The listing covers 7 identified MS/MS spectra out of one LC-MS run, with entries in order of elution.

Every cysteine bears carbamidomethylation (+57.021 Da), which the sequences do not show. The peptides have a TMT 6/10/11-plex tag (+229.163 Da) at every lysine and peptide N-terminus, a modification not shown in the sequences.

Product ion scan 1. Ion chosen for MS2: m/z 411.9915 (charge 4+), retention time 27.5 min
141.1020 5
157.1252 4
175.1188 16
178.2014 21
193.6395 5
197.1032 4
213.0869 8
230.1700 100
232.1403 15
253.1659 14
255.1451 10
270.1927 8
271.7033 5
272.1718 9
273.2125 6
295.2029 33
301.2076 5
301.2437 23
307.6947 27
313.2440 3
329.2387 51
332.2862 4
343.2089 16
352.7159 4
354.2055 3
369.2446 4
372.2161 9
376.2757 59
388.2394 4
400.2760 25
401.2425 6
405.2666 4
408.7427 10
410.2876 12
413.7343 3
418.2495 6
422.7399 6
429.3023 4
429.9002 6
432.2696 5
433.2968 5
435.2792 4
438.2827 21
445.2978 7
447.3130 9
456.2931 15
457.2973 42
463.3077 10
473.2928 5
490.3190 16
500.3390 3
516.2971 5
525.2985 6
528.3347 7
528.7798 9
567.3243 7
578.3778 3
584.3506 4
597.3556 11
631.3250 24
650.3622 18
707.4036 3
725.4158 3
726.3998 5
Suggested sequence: RLDETPDGRK (near certain)
Elemental formula: C64[13C]8H123N19[15N]2O22; Explained intensity: 35%; Taxon: Mus musculus; Order not shown by the fragments: L2-D3, G8-R9
Ion assignments:
193.6395 → b1++
230.1700 → cleaved tag
295.2029 → y3++
307.6947 → b3++
352.7159 → y4++
372.2161 → b4++
376.2757 → y1
401.2425 → y5++
413.7343 → b5-H2O++
422.7399 → b5++
528.7798 → b7++
597.3556 → b3-NH3
725.4158 → b4-H2O
726.3998 → b4-NH3

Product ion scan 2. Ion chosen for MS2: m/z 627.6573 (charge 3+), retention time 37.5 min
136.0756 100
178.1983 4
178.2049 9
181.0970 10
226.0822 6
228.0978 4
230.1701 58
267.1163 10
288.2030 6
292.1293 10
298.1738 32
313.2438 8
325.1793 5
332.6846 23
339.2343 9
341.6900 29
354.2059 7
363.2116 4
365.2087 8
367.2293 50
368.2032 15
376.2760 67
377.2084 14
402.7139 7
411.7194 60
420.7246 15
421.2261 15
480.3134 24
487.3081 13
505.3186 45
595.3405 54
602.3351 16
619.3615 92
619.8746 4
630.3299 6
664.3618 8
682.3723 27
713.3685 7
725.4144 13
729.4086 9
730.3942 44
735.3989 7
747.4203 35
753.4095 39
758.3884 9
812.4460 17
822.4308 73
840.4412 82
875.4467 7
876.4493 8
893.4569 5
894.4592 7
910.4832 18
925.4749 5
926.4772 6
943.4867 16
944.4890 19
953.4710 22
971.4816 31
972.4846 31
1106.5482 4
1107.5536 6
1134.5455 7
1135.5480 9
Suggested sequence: HIDSASMYQNEK (near certain)
Elemental formula: C75[13C]8H131N19[15N]2O26S; Explained intensity: 90%; Taxon: Mus musculus; Order not shown by the fragments: none
Ion assignments:
136.0756 → Y immonium
230.1701 → cleaved tag
292.1293 → int. YQ
298.1738 → b3++
332.6846 → b4-H2O++
339.2343 → a1
341.6900 → b4++
365.2087 → y4-H2O++
367.2293 → b1
368.2032 → b5-H2O++
376.2760 → y1
377.2084 → b5++
411.7194 → b6-H2O++
420.7246 → b6++
421.2261 → b6++ 13C
480.3134 → b2
487.3081 → y2-H2O
505.3186 → y2
595.3405 → b3
602.3351 → y3-NH3
619.3615 → y3
664.3618 → b4-H2O
682.3723 → b4
725.4144 → a5
729.4086 → y4-H2O
730.3942 → y4-NH3
735.3989 → b5-H2O
747.4203 → y4
753.4095 → b5
812.4460 → a6
822.4308 → b6-H2O
840.4412 → b6
893.4569 → y5-NH3
910.4832 → y5
943.4867 → a7
944.4890 → a7 13C
953.4710 → b7-H2O
971.4816 → b7
972.4846 → b7 13C
1106.5482 → a8
1134.5455 → b8
1135.5480 → b8 13C

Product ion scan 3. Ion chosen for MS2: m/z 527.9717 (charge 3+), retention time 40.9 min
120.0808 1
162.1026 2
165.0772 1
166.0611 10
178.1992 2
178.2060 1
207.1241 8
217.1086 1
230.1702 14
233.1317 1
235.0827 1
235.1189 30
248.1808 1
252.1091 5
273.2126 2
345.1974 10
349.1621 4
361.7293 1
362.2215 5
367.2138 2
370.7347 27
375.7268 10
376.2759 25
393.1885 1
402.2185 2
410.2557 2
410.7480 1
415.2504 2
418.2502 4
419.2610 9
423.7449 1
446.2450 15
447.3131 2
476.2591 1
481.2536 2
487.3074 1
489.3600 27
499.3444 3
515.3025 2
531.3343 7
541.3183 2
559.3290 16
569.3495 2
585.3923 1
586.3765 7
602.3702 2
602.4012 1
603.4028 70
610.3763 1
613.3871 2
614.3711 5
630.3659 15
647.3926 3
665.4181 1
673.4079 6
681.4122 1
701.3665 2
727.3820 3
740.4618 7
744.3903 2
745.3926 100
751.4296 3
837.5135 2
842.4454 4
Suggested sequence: DTIADPHNLK (near certain)
Elemental formula: C64[13C]8H118N16[15N]2O21; Explained intensity: 84%; Taxon: Mus musculus; Order not shown by the fragments: none
Ion assignments:
207.1241 → int. PH-CO
230.1702 → cleaved tag
235.1189 → int. PH
252.1091 → int. HN
345.1974 → b1
349.1621 → int. PHN
362.2215 → y4-NH3++
370.7347 → y4++
376.2759 → y1
410.7480 → y5-NH3++
418.2502 → a2
419.2610 → y5++
446.2450 → b2
481.2536 → b7-H2O++
489.3600 → y2
531.3343 → a3
541.3183 → b3-H2O
559.3290 → b3
585.3923 → y3-H2O
586.3765 → y3-NH3
602.3702 → a4
603.4028 → y3
630.3659 → b4
727.3820 → b5-H2O
740.4618 → y4
745.3926 → b5
837.5135 → y5
842.4454 → b6

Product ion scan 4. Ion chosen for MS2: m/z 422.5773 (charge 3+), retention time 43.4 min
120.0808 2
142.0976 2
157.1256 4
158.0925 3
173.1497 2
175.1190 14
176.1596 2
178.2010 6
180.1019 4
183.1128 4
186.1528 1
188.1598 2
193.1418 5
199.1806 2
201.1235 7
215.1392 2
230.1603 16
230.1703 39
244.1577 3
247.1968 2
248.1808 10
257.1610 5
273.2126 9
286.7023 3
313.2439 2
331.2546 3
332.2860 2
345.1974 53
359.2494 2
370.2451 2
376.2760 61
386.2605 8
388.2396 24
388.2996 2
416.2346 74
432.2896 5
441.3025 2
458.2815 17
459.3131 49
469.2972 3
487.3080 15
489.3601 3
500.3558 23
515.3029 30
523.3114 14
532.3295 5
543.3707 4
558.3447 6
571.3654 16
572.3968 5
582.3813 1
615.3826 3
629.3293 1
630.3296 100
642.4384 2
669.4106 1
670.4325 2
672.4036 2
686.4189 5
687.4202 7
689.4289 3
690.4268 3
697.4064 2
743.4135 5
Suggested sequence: DAVDLM[+15.9949]K (near certain)
Elemental formula: C49[13C]8H98N10[15N]2O17S; Explained intensity: 67%; Taxon: Mus musculus; Order not shown by the fragments: none
Ion assignments:
230.1703 → cleaved tag
345.1974 → b1
359.2494 → y1-NH3
376.2760 → y1
388.2396 → a2
416.2346 → b2
459.3131 → y2-CH4SO
487.3080 → a3
515.3029 → b3
523.3114 → y2
572.3968 → y3-CH4SO
630.3296 → b4
687.4202 → y4-CH4SO
743.4135 → b5

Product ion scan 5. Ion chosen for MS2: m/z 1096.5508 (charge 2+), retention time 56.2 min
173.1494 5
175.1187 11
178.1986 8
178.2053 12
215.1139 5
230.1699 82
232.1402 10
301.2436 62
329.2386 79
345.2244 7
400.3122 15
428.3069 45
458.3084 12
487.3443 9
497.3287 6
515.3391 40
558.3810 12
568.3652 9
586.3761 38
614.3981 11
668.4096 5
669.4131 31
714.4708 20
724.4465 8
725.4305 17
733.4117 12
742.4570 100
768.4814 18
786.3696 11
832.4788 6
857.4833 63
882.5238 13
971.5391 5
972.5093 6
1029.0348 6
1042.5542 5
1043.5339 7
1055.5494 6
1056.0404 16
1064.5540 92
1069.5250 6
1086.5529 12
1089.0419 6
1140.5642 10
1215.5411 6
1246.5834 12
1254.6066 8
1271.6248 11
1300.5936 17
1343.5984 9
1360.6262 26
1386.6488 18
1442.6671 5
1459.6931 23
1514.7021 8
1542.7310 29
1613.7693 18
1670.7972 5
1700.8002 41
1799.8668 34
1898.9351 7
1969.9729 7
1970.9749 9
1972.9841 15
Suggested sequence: VVSAM[+15.9949]VNCNDDQGVLLGR (near certain)
Elemental formula: C87[13C]4H155N26[15N]O31S2; Explained intensity: 85%; Taxon: Mus musculus; Order not shown by the fragments: G13-V14
Ion assignments:
175.1187 → y1
215.1139 → y2-NH3
230.1699 → cleaved tag
232.1402 → y2
301.2436 → a1
329.2386 → b1
345.2244 → y3
400.3122 → a2
428.3069 → b2
458.3084 → y4
487.3443 → a3
497.3287 → b3-H2O
515.3391 → b3
558.3810 → a4
568.3652 → b4-H2O
586.3761 → b4
614.3981 → y6
669.4131 → b5-CH4SO
725.4305 → y7-NH3
733.4117 → b5
742.4570 → y7
768.4814 → b6-CH4SO
832.4788 → b6
857.4833 → y8
882.5238 → b7-CH4SO
972.5093 → y9
1042.5542 → b8-CH4SO
1064.5540 → prec-CH4SO++
1069.5250 → y10-NH3
1086.5529 → y10
1246.5834 → y11
1271.6248 → b10-CH4SO
1343.5984 → y12-NH3
1360.6262 → y12
1386.6488 → b11-CH4SO
1442.6671 → y13-NH3
1459.6931 → y13
1514.7021 → b12-CH4SO
1542.7310 → y14-CH4SO
1613.7693 → y15-CH4SO
1670.7972 → b14-CH4SO
1700.8002 → y16-CH4SO
1799.8668 → y17-CH4SO

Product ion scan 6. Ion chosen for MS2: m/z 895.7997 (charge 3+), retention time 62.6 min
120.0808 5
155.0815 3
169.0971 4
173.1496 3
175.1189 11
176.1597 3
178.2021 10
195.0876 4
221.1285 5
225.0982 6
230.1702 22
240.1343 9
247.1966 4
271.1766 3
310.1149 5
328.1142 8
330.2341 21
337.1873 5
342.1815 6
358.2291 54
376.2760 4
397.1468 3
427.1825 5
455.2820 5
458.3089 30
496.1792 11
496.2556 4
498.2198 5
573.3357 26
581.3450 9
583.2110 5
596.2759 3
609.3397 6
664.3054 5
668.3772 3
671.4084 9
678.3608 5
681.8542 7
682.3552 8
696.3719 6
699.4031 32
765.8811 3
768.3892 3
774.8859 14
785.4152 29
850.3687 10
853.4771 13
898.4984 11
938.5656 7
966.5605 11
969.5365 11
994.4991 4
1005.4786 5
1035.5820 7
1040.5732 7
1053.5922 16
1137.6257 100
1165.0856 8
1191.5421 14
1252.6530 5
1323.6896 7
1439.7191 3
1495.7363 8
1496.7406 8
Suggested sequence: QPPFPGLSHGDADPAALPDDVALR (near certain)
Elemental formula: C117[13C]4H186N31[15N]O37; Explained intensity: 82%; Taxon: Mus musculus; Order not shown by the fragments: P3-F4, P5-G6, G10-D11, P18-D19, V21-L23
Ion assignments:
120.0808 → F immonium
155.0815 → int. PG
169.0971 → int. PA
175.1189 → y1
195.0876 → int. HG
225.0982 → int. SH
230.1702 → cleaved tag
240.1343 → int. PAA
271.1766 → y2-NH3
310.1149 → int. HGD
328.1142 → int. PDD
330.2341 → a1
342.1815 → int. PPF
358.2291 → b1
397.1468 → int. SHGD
427.1825 → int. PDDV
455.2820 → b2
458.3089 → y4
496.2556 → int. PPFPG
498.2198 → int. PDDVA
573.3357 → y5
609.3397 → int. PPFPGL
671.4084 → a4
681.8542 → b11++
682.3552 → b11++ 13C
699.4031 → b4
765.8811 → b13-H2O++
768.3892 → y7-NH3
774.8859 → b13++
785.4152 → y7
853.4771 → b6
898.4984 → y8
938.5656 → a7
966.5605 → b7
969.5365 → y9
1035.5820 → b8-H2O
1040.5732 → y10
1053.5922 → b8
1137.6257 → y11
1252.6530 → y12
1323.6896 → y13
1495.7363 → y15
1496.7406 → y15 13C

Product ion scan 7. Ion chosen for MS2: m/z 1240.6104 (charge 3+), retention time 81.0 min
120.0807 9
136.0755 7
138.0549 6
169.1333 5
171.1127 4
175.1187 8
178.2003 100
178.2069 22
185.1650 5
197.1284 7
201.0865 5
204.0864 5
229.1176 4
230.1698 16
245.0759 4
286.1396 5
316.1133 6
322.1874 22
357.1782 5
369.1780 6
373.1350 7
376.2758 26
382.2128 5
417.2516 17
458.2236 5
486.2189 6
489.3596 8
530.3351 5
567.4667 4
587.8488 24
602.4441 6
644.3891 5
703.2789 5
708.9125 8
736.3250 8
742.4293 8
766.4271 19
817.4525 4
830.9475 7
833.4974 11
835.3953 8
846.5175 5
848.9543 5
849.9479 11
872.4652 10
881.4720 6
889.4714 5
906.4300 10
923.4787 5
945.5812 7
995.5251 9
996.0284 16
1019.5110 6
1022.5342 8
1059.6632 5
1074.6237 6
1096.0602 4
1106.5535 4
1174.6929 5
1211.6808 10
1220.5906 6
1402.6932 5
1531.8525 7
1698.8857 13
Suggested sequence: KMDLIDLEDETIDAEVM[+15.9949]NSLAVTM[+15.9949]DDFR (very likely)
Elemental formula: C152[13C]8H261N35[15N]2O57S3; Explained intensity: 44%; Taxon: Mus musculus; Order not shown by the fragments: K1-D3, I12-D13, A14-D26
Ion assignments:
120.0807 → F immonium
175.1187 → y1
230.1698 → cleaved tag
316.1133 → int. DAE
322.1874 → y2
417.2516 → b3++
530.3351 → b5++
587.8488 → b6++
644.3891 → b7++
708.9125 → b8++
736.3250 → y6-CH4SO
766.4271 → b9++
830.9475 → b10++
833.4974 → b3
835.3953 → y7-CH4SO
872.4652 → b11-H2O++
881.4720 → b11++
906.4300 → y8-CH4SO
995.5251 → b13++
996.0284 → b13++ 13C
1019.5110 → y9-CH4SO
1022.5342 → b14-NH3++
1059.6632 → b5
1106.5535 → y10-CH4SO
1174.6929 → b6
1220.5906 → y11-CH4SO
1402.6932 → b21-NH3++
1531.8525 → b9

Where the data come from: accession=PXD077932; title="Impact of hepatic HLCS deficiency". This sample is of Mus musculus origin. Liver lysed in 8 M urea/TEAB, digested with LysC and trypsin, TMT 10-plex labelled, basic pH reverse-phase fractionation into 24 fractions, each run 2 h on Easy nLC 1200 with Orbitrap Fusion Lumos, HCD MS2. Experimental condition: run type: fraction series; material: liver; genotype: Hlcs floxed; time: 24 h fasted; tmt mix: eGFP-injected control and iCre-injected Hlcs liver knockout; fraction: 14. Peptides were generated by digestion with trypsin. These are HCD spectra acquired on Orbitrap Fusion Lumos.